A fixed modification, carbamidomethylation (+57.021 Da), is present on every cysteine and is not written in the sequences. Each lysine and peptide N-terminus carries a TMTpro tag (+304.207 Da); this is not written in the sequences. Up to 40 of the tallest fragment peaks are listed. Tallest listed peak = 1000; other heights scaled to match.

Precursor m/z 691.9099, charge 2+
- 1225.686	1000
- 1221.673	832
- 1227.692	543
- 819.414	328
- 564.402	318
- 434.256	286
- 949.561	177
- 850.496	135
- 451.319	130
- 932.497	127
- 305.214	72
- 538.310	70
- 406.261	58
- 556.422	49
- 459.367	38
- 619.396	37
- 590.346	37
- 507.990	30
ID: EVGNDLK (very strong, 98%)
PTMs: only the fixed ones
Chemical formula: C48[13C]14H105N11[15N]4O19
Precursor mass error: -0.7 ppm
Share of listed intensity explained: 39%
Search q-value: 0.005
Taxon: Homo sapiens
Stretches of unproven order: N4-D5
Ions assigned:
- 1225.686	1000 (unassigned)
- 1221.673	832 (unassigned)
- 1227.692	543 (unassigned)
- 819.414	328 (b5+)
- 564.402	318 (y2+)
- 434.256	286 (b1+)
- 949.561	177 (y6+)
- 850.496	135 (y5+)
- 451.319	130 (y1+)
- 932.497	127 (b6+)
- 305.214	72 (intact tag)
- 538.310	70 (unassigned)
- 406.261	58 (a1+)
- 556.422	49 (unassigned)
- 459.367	38 (unassigned)
- 619.396	37 (unassigned)
- 590.346	37 (b3+)
- 507.990	30 (unassigned)

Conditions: Origin (species): Homo sapiens. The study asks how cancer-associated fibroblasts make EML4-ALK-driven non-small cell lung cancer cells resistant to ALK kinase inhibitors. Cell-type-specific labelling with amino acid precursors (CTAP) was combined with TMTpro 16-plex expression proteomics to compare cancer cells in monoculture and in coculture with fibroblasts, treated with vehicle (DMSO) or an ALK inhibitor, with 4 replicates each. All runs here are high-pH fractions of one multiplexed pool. Sample details: run type: fraction series; extract: whole proteome (no phospho-enrichment); tmt channels: vehicle (DMSO) or ALK inhibitor (AL1), monoculture or coculture with fibroblasts, 4 replicates each; fraction: 10. Protein digestion was performed with trypsin. The instrument in this experiment was Q Exactive.